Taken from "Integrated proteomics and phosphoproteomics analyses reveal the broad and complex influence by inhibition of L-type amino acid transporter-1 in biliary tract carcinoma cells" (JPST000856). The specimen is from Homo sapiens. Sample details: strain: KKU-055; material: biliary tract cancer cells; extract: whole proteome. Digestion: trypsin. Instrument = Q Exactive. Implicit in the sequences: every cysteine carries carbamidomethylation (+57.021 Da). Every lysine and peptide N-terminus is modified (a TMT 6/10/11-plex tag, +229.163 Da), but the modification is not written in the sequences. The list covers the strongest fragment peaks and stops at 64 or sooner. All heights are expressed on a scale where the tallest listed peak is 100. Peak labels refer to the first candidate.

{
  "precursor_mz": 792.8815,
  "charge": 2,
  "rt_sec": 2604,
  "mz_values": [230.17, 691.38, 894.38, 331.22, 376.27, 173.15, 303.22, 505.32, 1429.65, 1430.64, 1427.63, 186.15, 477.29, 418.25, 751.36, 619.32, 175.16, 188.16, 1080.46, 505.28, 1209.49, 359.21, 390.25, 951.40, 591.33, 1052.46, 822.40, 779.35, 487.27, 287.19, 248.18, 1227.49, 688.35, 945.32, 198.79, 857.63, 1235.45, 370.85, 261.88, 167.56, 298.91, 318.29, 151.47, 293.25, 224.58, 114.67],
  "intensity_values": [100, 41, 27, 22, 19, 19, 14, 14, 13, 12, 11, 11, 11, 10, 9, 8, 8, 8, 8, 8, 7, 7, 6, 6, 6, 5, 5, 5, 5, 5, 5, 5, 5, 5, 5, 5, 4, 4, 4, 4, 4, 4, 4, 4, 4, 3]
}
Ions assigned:
y1 +K 376.27
y2 +E 505.32
y4 +GE 691.38
b1 +T 331.22
b2 +S 418.25
b3 +S 505.28
b4 +N 619.32
b5 +C 779.35
b6 +N(+0.98) 894.38
b7 +G 951.40
b9 +EE 1209.49
b3-H2O 487.27
a1 303.22
a2 390.25
a3 477.29
a4 591.33
a5 751.36
cleaved tag 230.17
Best hit: TSSNCN(+0.98)GEEK (prob. 0.99)
Modifications: deamidation on N6
Elemental formula: C57[13C]8H107N15[15N]2O26S
Calculated monoisotopic mass: 1583.7503 Da
Precursor mass error: -1.2 ppm
Intensity explained: 64%
Cleavages seen: 9 of 9
Protein match: Transcriptional regulator ATRX (ATRX, P46100)
Location: 320-329
Species: Homo sapiens
Observed mass: 1583.748 Da
Residues the ladder does not order: none